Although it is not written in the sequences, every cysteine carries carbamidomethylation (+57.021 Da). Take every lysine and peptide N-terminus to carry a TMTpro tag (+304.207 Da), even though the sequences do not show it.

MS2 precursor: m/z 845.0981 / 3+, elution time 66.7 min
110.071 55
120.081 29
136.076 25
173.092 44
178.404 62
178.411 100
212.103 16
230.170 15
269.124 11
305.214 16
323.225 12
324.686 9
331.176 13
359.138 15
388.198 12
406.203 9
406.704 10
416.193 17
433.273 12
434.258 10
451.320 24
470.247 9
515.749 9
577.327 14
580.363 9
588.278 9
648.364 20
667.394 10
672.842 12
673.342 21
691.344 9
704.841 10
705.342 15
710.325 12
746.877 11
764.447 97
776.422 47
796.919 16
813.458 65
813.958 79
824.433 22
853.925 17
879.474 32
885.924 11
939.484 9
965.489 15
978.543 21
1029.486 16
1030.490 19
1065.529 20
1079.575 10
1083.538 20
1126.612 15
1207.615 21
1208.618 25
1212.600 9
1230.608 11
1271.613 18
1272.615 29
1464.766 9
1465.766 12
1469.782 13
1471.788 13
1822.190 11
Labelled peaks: 451.320 is y1 | 580.363 is y2 | 667.394 is y3 | 764.447 is y4 | 879.474 is y5 | 978.543 is y6 | 434.258 is b1 | 1029.486 is b6 | 1271.613 is b8 | 704.841 is b9(2+) | 965.489 is b6-CH4SO | 1207.615 is b8-CH4SO | 110.071 is imm H | 120.081 is imm F | 305.214 is cleaved tag | 705.342 is b9(2+) 13C | 1030.490 is b6 13C | 1208.618 is b8-CH4SO 13C
Candidates, best first:
1) EFTM(ox)AEIEHFVDPSEK [high]
Molecular formula: C101[13C]14H175N21[15N]4O36S; Monoisotopic mass: 2532.2703 Da; Error: +0.8 ppm; Bonds covered: 10 of 15; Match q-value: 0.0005; Source protein: Glycine--tRNA ligase (GARS1, P41250); Location: 345-360; Precursor neutral mass: 2532.272 Da

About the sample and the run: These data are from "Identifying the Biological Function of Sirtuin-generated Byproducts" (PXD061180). Sample source (organism): Homo sapiens. Sample conditions: strain: HCT116; material: cell lysate; extract: soluble fraction after 48-58 °C heat gradient; multiplexed treatments: water control, O-acetyl-ADP-ribose, ADP-ribose, nicotinamide, NAD, AMP (1 mM each). Proteins were proteolysed with trypsin. Acquisition details: instrument Orbitrap Fusion Lumos, fragmentation HCD.